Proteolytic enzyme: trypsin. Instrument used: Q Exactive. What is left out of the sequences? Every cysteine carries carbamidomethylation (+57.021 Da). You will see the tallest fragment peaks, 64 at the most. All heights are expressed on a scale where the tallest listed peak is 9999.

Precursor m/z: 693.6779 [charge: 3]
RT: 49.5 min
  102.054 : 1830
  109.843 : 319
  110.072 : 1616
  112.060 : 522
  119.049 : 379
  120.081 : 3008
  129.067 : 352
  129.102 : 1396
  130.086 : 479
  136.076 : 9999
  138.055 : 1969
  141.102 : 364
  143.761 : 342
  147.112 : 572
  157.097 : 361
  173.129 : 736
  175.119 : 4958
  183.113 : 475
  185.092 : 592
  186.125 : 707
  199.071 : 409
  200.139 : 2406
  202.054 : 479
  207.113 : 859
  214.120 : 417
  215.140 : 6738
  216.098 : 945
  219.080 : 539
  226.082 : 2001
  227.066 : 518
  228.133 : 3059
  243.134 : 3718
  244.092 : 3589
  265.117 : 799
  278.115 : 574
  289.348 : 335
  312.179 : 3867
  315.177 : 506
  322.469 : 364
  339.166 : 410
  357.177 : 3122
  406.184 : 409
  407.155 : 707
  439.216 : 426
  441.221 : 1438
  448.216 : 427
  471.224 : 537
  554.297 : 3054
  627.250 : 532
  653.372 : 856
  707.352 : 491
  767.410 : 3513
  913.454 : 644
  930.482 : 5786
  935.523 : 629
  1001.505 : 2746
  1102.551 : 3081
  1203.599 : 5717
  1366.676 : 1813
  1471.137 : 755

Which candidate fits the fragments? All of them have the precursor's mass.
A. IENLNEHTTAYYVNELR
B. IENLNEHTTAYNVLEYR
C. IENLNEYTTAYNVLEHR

C, IENLNEYTTAYNVLEHR. Matching the b and y ions to the spectrum gives 4 for A, 4 for B and 13 for C.

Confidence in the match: 99%
Explained peaks:
102.05  E immonium
110.07  H immonium
136.08  Y immonium
175.12  y1
186.13  int NV-CO
200.14  int NL-CO
214.12  int NV
215.14  a2
216.10  int EN-CO
226.08  int EN-H2O
228.13  int NL
243.13  b2
244.09  int EN
265.12  int YT
278.12  int YN
312.18  y2
339.17  b3-H2O
357.18  b3
407.16  int NEY
441.22  y3
448.22  int AYNV
554.30  y4
653.37  y5
767.41  y6
913.45  y7-NH3
930.48  y7
1001.51  y8
1102.55  y9
1203.60  y10
1366.68  y11